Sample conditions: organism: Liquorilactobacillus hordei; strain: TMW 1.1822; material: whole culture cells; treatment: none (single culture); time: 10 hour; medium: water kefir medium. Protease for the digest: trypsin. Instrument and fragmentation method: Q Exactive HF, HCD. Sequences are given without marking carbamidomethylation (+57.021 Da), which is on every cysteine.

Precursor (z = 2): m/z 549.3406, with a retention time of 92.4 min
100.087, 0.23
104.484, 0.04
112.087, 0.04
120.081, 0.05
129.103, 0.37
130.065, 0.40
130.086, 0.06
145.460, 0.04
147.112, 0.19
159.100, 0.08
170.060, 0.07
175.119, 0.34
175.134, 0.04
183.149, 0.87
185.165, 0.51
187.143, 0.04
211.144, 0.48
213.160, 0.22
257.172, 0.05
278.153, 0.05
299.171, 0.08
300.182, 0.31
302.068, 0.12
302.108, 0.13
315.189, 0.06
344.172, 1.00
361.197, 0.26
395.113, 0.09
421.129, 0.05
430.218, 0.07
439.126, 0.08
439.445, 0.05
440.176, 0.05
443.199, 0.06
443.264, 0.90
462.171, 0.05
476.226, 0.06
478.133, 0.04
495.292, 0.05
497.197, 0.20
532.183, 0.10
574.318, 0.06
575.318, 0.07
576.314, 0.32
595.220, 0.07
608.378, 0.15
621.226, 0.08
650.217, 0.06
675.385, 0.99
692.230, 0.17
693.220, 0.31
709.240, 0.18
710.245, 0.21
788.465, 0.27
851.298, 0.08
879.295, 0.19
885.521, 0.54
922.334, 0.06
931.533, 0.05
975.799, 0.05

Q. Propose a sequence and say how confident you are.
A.
1. LVPIVGQIMK, very strong, 99%

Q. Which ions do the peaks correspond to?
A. 129.103 = y1-18, 130.086 = y1-17, 147.112 = y1, 185.165 = a2, 213.160 = b2, 278.153 = y2, 299.171 = int(GQI), 443.264 = y8^2+, 495.292 = int(PIVGQ), 576.314 = y5, 608.378 = int(PIVGQI), 675.385 = y6, 788.465 = y7, 885.521 = y8